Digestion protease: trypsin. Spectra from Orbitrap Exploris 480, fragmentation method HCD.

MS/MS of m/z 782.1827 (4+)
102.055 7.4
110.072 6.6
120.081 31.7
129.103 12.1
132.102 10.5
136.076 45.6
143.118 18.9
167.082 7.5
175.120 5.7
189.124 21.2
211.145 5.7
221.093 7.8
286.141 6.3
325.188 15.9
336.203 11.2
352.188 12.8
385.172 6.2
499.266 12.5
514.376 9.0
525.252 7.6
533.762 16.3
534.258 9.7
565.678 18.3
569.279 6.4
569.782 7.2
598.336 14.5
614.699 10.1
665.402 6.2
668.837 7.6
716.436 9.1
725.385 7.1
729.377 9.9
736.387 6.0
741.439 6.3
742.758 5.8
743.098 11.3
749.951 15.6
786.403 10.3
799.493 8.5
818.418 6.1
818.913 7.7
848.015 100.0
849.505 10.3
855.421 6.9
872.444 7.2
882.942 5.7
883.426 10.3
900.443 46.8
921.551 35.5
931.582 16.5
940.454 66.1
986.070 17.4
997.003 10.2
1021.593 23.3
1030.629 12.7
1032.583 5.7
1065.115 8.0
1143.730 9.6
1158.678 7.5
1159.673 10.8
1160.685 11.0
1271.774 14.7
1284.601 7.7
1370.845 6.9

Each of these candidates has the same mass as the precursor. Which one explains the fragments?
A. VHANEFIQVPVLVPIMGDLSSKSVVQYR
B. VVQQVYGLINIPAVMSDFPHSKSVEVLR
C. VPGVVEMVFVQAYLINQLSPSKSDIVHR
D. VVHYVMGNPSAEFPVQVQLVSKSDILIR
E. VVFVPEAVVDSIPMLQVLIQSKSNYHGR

VVHYVMGNPSAEFPVQVQLVSKSDILIR, choice D. How many b and y ions match? 1 for A, 1 for B, 1 for C, 24 for D and 2 for E.

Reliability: almost certain, 99%
Fragment ions: y(1) at 175.12, y(4) at 514.38, y(6) at 716.44, y(9) at 1030.63, y(10) at 1143.73, y(11) at 1271.77, y(12) at 1370.85, y(13)++ at 749.95, y(14)++ at 799.49, y(15)++ at 848.02, y(15)+++ at 565.68, y(16)++ at 921.55, y(16)+++ at 614.70, y(17)++ at 986.07, y(18)++ at 1021.59, y(19)++ at 1065.12, y(20)+++ at 742.76, b(3) at 336.20, b(4) at 499.27, b(5) at 598.34, b(6) at 729.38, b(7) at 786.40, b(8) at 900.44, b(12) at 1284.60, y(13)-NH3++ at 741.44, b(8)-NH3 at 883.43, b(10)-H2O++ at 533.76, b(10)-NH3++ at 534.26, b(11)-H2O++ at 569.28, b(11)-NH3++ at 569.78, a(8) at 872.44, int(PVQ) at 325.19, int(PSAE) at 385.17, int(PVQVQL) at 665.40, imm(E) at 102.06, imm(H) at 110.07, imm(F) at 120.08, imm(Y) at 136.08, y(20)+++ iso1 at 743.10